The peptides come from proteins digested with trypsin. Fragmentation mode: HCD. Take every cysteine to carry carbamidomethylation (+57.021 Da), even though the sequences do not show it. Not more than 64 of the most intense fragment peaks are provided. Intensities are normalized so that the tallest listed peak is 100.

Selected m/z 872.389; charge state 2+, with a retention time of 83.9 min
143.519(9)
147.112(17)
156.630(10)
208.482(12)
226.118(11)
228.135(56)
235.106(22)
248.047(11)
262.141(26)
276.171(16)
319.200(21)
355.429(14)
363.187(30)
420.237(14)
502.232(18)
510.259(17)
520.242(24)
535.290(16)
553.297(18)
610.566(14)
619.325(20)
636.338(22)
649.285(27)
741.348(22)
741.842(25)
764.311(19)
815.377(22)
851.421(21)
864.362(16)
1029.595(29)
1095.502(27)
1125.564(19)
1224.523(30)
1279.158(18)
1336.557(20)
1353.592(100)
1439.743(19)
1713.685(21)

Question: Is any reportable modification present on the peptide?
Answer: No, none to report.

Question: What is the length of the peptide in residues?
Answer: It contains 14 residues.

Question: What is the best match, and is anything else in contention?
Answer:
1. DFKEEDEVQNFTDK (prob. 99%)

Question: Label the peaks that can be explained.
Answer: 147.112 y1; 262.141 y2; 363.187 y3; 510.259 y4; 851.421 y7; 1095.502 y9; 1224.523 y10; 1353.592 y11; 741.348 y12^2; 520.242 b4; 649.285 b5; 764.311 b6; 1336.557 y11-NH3; 502.232 b4-H2O; 235.106 a2; 228.135 int. VQ; 276.171 int. FK

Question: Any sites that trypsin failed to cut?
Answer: The chain stayed uncut after K3, which makes 1.

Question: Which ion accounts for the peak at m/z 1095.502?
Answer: The ion at m/z 1095.502 is y9, corresponding to the last 9 residues (DEVQNFTDK), charge 1+.

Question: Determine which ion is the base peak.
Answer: The peak at m/z 1353.592 comes from y11, that is, the last 11 residues (EEDEVQNFTDK), charge 1+.